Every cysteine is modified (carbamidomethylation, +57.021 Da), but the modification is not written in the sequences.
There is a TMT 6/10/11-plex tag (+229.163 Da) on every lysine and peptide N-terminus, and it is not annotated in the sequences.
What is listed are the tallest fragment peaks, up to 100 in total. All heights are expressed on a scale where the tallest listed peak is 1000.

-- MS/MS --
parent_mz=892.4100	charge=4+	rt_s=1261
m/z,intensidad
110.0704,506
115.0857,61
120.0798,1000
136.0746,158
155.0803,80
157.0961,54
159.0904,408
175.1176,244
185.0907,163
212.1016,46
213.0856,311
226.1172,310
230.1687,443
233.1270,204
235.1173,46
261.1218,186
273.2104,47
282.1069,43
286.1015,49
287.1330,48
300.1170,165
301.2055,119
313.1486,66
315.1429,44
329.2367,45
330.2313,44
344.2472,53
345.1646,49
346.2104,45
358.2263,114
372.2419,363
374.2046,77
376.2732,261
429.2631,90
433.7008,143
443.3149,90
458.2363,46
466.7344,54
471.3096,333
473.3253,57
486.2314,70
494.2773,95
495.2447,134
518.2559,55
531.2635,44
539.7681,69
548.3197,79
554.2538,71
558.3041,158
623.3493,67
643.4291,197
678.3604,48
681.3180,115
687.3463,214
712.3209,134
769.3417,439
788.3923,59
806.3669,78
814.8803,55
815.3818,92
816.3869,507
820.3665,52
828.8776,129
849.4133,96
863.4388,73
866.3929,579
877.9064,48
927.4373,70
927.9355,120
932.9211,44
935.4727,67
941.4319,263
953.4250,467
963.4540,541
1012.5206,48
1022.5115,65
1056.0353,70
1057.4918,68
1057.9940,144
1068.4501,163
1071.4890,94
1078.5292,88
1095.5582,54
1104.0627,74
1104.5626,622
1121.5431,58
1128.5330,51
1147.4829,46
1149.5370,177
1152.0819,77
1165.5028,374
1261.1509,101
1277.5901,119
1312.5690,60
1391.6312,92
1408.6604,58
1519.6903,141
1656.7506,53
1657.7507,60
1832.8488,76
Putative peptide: QAEEEFWQNQHPQPYIFPDSPGGTSYER
How sure: 0.99
Formula: C158[13C]4H225N40[15N]O51 | Error: -7.5 ppm | Explained intensity: 68% | Bond coverage: 22 of 27 | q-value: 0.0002
Ions assigned:
120.0798	imm(F)
866.3929	y8
963.4540	b6
816.3869	b5
110.0704	imm(H)
953.4250	y9
230.1687	tag ion
769.3417	y7
159.0904	imm(W)
1165.5028	y11
213.0856	PD internal
226.1172	PQ internal
941.4319	b13++
175.1176	y1
687.3463	b4
233.1270	PY-CO internal
261.1218	PY internal
1149.5370	b7
300.1170	PDS internal
185.0907	SP internal
1068.4501	y10
136.0746	imm(Y)
558.3041	b3
433.7008	y8++
1519.6903	b10
712.3209	y6
828.8776	b11++
1277.5901	b8
358.2263	b1
1071.4890	b15++
1391.6312	b9
429.2631	b2
155.0803	PG internal
374.2046	PYI internal
554.2538	y4
486.2314	PQPY internal
313.1486	PGGT internal
1312.5690	y12
1657.7507	b11 13C
788.3923	a5
1121.5431	a7
157.0961	SP-CO internal
1656.7506	b11
820.3665	b11-NH3++
287.1330	y2-NH3
235.1173	HP internal
212.1016	PGG internal
1147.4829	y11-H2O
932.9211	b13-NH3++
330.2313	a1
315.1429	WQ internal
282.1069	PDS-H2O internal

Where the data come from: Digestion of the proteins employed trypsin. The data were collected using HCD fragmentation.